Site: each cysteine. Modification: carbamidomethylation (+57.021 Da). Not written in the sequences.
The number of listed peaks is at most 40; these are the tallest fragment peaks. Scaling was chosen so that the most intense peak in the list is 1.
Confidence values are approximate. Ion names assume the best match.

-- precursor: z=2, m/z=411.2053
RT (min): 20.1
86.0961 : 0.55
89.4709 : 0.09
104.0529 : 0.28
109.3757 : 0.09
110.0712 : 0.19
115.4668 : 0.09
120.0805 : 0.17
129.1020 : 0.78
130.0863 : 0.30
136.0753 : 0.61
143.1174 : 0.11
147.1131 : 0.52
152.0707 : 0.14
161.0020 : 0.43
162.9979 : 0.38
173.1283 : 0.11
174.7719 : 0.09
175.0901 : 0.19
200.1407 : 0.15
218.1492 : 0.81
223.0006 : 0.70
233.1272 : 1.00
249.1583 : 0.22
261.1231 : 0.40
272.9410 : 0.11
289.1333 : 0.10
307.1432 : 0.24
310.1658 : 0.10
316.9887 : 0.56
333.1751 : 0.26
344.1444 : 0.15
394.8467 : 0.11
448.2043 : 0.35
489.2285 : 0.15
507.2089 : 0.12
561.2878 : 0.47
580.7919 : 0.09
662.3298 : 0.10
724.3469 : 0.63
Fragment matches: y1+ (147.1131); y2+ (218.1492); y3+ (333.1751); y4+ (448.2043); y5+ (561.2878); y6+ (724.3469); b2+ (261.1231); b4+ (489.2285); y1-H2O+ (129.1020); y1-NH3+ (130.0863); y2-H2O+ (200.1407); a2+ (233.1272); int. IDD (344.1444); int. YIDD (507.2089); immonium L/I (86.0961); immonium Y (136.0753)
Assignment: PYIDDAK
Estimated probability: 0.99
PTMs: none
Elemental formula: C37H56N8O13
Calculated mass: 820.3967 Da
Precursor mass error: -0.8 ppm
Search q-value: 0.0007
Measured neutral mass: 820.396 Da
Specificity: one end was not made by the enzyme

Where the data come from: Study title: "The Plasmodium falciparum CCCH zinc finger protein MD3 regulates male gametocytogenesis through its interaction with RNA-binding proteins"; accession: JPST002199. Sample conditions: organism: Plasmodium falciparum. enzyme=trypsin. MS/MS fragmentation: HCD.